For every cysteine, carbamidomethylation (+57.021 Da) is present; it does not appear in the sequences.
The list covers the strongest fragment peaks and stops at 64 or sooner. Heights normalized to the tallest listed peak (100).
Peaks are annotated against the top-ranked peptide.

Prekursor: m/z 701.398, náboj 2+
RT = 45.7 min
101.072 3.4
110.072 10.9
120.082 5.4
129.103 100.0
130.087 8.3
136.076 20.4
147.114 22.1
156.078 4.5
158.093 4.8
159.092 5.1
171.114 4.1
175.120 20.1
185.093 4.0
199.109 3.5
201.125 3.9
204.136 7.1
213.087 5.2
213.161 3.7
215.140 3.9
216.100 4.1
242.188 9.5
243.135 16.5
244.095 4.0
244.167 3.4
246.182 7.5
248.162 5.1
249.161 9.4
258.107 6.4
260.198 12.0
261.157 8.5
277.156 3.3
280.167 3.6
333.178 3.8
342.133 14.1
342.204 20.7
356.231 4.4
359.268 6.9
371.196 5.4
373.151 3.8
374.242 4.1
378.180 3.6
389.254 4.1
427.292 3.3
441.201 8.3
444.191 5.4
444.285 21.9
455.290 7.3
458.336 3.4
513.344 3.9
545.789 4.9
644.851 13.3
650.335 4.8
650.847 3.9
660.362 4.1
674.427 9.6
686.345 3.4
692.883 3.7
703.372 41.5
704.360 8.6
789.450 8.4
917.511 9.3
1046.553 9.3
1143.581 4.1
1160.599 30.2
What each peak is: 175.120 (y1), 389.254 (y3), 674.427 (y6), 789.450 (y7), 917.511 (y8), 1046.553 (y9), 1160.599 (y10), 644.851 (y11²⁺), 242.188 (b2), 356.231 (b3), 158.093 (y1-NH3), 1143.581 (y10-NH3), 692.883 (precursor-NH3²⁺), 101.072 (imm. Q)
Sequences that fit:
1. IKNEQDATLTLR: 90%
Calculated monoisotopic mass: 1400.7623 Da; Bond coverage: 8 of 11; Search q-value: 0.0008; Protein: Succinate dehydrogenase [ubiquinone] iron-sulfur subunit, mitochondrial (SDH2, Q59QN7); Location: 70-81; Protein's organism: Candida albicans; Neutral mass: 1400.781 Da; Order taken from the database: A7-L9, T10-L11

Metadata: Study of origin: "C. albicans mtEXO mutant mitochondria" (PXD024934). The biological material was derived from Candida albicans. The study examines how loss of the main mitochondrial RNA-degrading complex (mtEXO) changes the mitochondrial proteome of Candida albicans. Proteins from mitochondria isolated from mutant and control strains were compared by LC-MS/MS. The sample: material: isolated mitochondria; extract: FASP trypsin digest. The digesting enzyme was trypsin. Setup: LTQ Orbitrap Elite, HCD.